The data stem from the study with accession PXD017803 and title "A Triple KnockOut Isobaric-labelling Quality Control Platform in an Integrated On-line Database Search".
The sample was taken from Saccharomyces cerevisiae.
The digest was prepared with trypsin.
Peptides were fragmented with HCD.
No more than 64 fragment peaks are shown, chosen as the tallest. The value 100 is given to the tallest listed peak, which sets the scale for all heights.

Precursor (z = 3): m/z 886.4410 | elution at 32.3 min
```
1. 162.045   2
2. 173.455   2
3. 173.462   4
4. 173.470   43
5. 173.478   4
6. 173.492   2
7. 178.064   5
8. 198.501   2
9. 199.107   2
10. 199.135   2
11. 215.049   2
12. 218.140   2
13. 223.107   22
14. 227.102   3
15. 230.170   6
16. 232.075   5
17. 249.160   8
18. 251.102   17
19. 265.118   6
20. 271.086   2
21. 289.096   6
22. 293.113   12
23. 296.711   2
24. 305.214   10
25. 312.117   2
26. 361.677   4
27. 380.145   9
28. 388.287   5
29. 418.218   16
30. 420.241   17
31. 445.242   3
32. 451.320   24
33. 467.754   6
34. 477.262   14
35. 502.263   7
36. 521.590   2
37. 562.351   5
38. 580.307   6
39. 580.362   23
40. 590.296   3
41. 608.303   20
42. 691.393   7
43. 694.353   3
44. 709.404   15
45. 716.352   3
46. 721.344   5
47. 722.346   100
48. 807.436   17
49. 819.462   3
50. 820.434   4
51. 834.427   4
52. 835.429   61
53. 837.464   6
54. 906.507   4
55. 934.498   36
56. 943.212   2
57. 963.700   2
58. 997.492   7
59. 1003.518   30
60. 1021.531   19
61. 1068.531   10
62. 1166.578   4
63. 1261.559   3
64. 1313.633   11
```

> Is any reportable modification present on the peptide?
Yes, namely an iTRAQ 8-plex tag on the N-terminus, carbamidomethylation on C13 and an iTRAQ 8-plex tag on K17.

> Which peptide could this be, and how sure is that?
[+304.2054]-DGMNLVSYEYIAC[+57.0215]QEEK[+304.2054] [99%]

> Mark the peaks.
- 223.107: int SY-CO
- 232.075: int AC[+57.0215]
- 251.102: int SY
- 265.118: int YE-CO
- 289.096: int C[+57.0215]Q
- 293.113: int YE
- 305.214: tag ion
- 380.145: int SYE
- 420.241: b1
- 451.320: y1
- 477.262: b2
- 562.351: y2-H2O
- 580.307: a3
- 580.362: y2
- 590.296: b3-H2O
- 608.303: b3
- 691.393: y3-H2O
- 694.353: a4
- 709.404: y3
- 722.346: b4
- 807.436: a5
- 819.462: y4-H2O
- 820.434: y4-NH3
- 835.429: b5
- 837.464: y4
- 906.507: a6
- 934.498: b6
- 997.492: y5
- 1003.518: b7-H2O
- 1021.531: b7
- 1068.531: y6
- 1166.578: b8-H2O
- 1313.633: b9

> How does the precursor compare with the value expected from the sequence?
The m/z should be 886.4397 in theory, so the error is +1.4 ppm.